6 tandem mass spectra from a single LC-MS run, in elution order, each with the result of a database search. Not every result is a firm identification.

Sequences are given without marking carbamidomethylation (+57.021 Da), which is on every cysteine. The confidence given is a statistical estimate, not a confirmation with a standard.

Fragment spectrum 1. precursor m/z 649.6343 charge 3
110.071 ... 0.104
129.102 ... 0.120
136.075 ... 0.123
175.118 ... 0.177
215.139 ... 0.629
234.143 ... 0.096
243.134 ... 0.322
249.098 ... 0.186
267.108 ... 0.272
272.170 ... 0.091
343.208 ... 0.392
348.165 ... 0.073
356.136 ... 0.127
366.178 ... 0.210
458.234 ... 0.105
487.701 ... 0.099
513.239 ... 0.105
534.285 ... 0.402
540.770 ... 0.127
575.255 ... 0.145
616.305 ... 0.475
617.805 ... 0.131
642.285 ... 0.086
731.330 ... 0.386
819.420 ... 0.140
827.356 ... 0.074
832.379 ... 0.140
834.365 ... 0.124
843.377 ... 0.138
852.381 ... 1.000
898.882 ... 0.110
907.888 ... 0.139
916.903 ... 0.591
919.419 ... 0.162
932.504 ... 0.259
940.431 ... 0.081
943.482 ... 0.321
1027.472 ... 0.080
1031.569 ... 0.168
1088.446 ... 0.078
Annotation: 175.118 is y1; 215.139 is a2; 243.134 is b2; 272.170 is y2; 343.208 is y3; 458.234 is y4; 616.305 is y6; 731.330 is y7; 832.379 is y8; 843.377 is y17-H2O 2+; 852.381 is y17 2+; 907.888 is y18-H2O 2+; 916.903 is y18 2+; 1027.472 is b10
Assignment: IEGSRPDQGSSTDGTDAPR isolated at M+1 (confident, 99%)
Theoretical neutral mass: 1944.8773 Da | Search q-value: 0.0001

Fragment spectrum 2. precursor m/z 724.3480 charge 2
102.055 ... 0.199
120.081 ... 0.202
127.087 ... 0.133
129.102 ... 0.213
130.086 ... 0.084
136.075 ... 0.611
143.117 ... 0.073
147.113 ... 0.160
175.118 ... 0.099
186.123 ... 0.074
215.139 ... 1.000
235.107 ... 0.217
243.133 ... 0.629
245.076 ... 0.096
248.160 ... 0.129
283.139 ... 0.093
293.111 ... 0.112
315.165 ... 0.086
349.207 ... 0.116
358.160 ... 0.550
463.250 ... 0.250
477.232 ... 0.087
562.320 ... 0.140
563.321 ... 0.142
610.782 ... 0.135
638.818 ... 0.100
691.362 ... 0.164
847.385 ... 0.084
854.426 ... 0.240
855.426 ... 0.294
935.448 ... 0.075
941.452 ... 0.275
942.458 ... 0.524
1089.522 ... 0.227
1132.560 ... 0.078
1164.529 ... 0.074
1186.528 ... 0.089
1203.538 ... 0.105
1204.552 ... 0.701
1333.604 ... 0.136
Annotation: 102.055 is Imm-E; 120.081 is Imm-F; 129.102 is y1-H2O; 130.086 is y1-NH3; 136.075 is Imm-Y; 147.113 is y1; 215.139 is a2; 235.107 is int(FS); 243.133 is b2; 245.076 is int(ED); 248.160 is y2; 293.111 is int(YE); 315.165 is int(VNT); 349.207 is y3; 358.160 is b3; 463.250 is y4; 562.320 is y5; 563.321 is y5 M+1; 691.362 is y6; 854.426 is y7; 855.426 is y7 M+1; 941.452 is y8; 942.458 is y8 M+1; 1186.528 is y10-NH3
Assignment: LEDFSYEVNTTK isolated at M+2 (confident, 99%)
Theoretical neutral mass: 1444.6722 Da | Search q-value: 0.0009 | Source protein: Uncharacterized protein (AXG93_815s1620, A0A176W0C1)

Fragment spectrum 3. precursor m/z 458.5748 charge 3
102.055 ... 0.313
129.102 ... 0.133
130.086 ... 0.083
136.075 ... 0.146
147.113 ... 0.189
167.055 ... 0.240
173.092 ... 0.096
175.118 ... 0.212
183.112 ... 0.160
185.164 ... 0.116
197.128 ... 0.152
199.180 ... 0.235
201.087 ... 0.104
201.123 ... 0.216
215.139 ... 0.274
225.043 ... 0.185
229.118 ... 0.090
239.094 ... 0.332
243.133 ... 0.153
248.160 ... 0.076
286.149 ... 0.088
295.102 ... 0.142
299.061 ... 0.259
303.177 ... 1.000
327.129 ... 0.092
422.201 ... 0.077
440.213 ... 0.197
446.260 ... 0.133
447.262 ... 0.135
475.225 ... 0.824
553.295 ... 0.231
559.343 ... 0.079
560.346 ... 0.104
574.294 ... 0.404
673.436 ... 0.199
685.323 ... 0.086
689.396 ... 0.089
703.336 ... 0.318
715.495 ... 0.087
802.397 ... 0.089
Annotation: 102.055 is Imm-E; 175.118 is y1; 201.123 is int(VE-CO); 215.139 is int(EL-CO); 229.118 is int(VE); 243.133 is int(EL); 286.149 is y2-NH3; 303.177 is y2; 327.129 is b4-H2O; 440.213 is b5-H2O; 475.225 is y4; 553.295 is b6-H2O; 574.294 is y5; 685.323 is y6-H2O; 703.336 is y6; 802.397 is y7
Assignment: GGTELLVEVGDQR isolated at M+1 (confident, 99%)
Theoretical neutral mass: 1371.6994 Da | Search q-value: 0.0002

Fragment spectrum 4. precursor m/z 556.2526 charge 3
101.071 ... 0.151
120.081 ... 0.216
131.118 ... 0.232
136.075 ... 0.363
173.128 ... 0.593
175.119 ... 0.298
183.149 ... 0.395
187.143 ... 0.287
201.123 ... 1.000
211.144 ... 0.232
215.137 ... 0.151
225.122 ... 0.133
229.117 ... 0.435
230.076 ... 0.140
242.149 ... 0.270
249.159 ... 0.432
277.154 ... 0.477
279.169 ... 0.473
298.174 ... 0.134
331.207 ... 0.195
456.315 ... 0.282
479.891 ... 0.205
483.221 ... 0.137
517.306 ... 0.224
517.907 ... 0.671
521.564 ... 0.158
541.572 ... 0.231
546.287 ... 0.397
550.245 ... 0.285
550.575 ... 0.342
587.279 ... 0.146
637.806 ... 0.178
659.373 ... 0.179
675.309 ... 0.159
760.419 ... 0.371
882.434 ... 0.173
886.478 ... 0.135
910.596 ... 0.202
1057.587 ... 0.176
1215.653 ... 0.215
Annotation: 136.075 is Imm-Y; 175.119 is y1; 230.076 is b2; 479.891 is y12 3+; 517.907 is y13 3+; 550.245 is parent-H2O 3+; 550.575 is parent-NH3 3+; 587.279 is y10 2+; 637.806 is y11 2+
Assignment: DNYTELTGLYNGLR, carrying a calcium ion in place of two protons (+37.947 Da) at an undetermined site (doubtful, 25%)

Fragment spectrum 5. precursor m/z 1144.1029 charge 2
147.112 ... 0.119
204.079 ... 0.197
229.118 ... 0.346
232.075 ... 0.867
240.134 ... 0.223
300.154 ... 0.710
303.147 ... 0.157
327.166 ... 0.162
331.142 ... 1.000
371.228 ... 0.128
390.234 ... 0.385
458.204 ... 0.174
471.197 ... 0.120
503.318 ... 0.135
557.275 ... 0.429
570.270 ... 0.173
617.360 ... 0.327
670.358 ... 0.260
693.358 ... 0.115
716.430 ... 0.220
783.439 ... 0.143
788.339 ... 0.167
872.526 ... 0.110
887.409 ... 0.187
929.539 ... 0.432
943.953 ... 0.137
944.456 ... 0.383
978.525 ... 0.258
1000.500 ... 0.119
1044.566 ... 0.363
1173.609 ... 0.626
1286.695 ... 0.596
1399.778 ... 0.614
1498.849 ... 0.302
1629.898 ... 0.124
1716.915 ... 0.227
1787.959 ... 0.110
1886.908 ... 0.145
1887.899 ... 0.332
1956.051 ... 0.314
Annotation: 147.112 is y1; 204.079 is a2; 232.075 is b2; 240.134 is int(PAA); 303.147 is a3; 327.166 is int(PAAS); 331.142 is b3; 390.234 is y4; 458.204 is int(PAASM); 503.318 is y5; 557.275 is int(PAASMV); 570.270 is b6; 617.360 is y6; 716.430 is y7; 788.339 is b8; 872.526 is y9; 887.409 is b9; 929.539 is y10; 978.525 is y20 2+; 1000.500 is b10; 1044.566 is y11; 1173.609 is y12; 1286.695 is y13; 1399.778 is y14; 1498.849 is y15; 1629.898 is y16; 1716.915 is y17; 1787.959 is y18; 1956.051 is y20
Assignment: CAVPAASMVLLEDGGVVNIGSVK isolated at M+1 (confident, 99%)
Theoretical neutral mass: 2285.1759 Da | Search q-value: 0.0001 | Source protein: Metallo-beta-lactamase domain-containing protein (AXG93_3960s1260, A0A176VJW4)

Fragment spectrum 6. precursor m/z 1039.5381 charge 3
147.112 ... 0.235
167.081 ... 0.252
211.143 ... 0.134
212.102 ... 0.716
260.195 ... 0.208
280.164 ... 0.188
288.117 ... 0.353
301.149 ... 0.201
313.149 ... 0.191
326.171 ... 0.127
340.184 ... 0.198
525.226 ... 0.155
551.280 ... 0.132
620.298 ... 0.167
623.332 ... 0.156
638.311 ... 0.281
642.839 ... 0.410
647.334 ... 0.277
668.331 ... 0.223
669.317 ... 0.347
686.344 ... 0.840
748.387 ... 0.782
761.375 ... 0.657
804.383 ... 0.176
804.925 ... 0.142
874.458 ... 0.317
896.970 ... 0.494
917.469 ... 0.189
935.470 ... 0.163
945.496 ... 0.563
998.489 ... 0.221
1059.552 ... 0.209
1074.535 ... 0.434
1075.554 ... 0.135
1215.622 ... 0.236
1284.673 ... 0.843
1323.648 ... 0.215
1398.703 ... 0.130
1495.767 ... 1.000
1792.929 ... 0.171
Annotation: 147.112 is y1; 211.143 is int(LP); 212.102 is int(PN); 260.195 is y2; 301.149 is b3; 313.149 is int(PNT); 326.171 is int(PDL); 340.184 is int(PLE); 525.226 is int(PNTPD); 551.280 is int(PNPLE); 623.332 is int(PDLPSL); 638.311 is int(PNTPDL); 642.839 is y12 2+; 647.334 is y6; 668.331 is b7-H2O; 669.317 is b7-NH3; 686.344 is b7; 748.387 is y14 2+; 761.375 is y7; 804.925 is y15 2+; 874.458 is y8; 896.970 is y17 2+; 945.496 is y9; 998.489 is b10; 1059.552 is y20 2+; 1074.535 is y10; 1215.622 is y23 2+; 1284.673 is y12; 1323.648 is b13; 1398.703 is y13; 1495.767 is y14; 1792.929 is y17
Assignment: NSVASNLPNTPDLPSLPNPLEAINGSQDLK isolated at M+1 (confident, 99%)
Theoretical neutral mass: 3114.5833 Da | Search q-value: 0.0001 | Source protein: Uncharacterized protein (MARPO_0130s0011, A0A2R6W875)

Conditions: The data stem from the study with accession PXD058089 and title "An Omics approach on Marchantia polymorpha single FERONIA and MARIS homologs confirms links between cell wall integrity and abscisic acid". Derived from Marchantia polymorpha. Conditions of this sample: run type: fraction series; material: thallus with rhizoids; pooled conditions: Tak-1, Tak-2, Mpfer-1, Mpmri-1; extract: strong cation exchange fractionation; fraction: SCX fraction 5. The protease used was trypsin. Fragment spectra were generated by HCD and measured on Q Exactive Plus.